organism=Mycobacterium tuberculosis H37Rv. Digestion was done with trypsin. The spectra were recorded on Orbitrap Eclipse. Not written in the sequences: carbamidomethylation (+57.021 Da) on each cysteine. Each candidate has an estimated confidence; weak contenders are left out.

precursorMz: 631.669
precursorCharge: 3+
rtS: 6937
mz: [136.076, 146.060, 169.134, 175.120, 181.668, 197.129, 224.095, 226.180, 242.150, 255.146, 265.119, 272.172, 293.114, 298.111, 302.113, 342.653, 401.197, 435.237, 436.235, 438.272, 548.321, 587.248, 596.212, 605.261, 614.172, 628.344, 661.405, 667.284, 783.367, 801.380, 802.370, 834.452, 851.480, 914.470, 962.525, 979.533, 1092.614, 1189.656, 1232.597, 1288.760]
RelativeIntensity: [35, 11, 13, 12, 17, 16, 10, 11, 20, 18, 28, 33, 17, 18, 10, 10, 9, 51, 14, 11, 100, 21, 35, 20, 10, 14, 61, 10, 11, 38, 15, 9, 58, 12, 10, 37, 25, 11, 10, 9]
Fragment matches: 175.120 [y1 +R], 272.172 [y2 +P], 435.237 [y3 +Y], 548.321 [y4 +L], 661.405 [y5 +L], 851.480 [y6 +W(kyn)], 979.533 [y7 +Q], 1092.614 [y8 +L], 293.114 [b2 +YE], 605.261 [b6], 801.380 [b8 +PV], 914.470 [b9 +L], 1232.597 [b11 +QW(kyn)], 255.146 [y2-NH3], 834.452 [y6-NH3], 587.248 [b6-H2O], 783.367 [b8-H2O], 265.119 [a2], 169.134 [internal-PV-CO], 197.129 [internal-PV], 242.150 [internal-LQ], 438.272 [internal-PVLQ], 628.344 [internal-PVLQW(kyn)], 136.076 [imm. Y]
Possible identities: {"YEGGPTPVLQW(kyn)LLYPR": "90%"}
Mods: oxidation to kynurenine on W11 | Calculated mass: 1891.9832 Da | Cleavages seen: 10 of 15 | Protein: Carboxylic ester hydrolase LipN (lipN, P95125) | Residues: 235-250 | Neutral mass: 1891.985 Da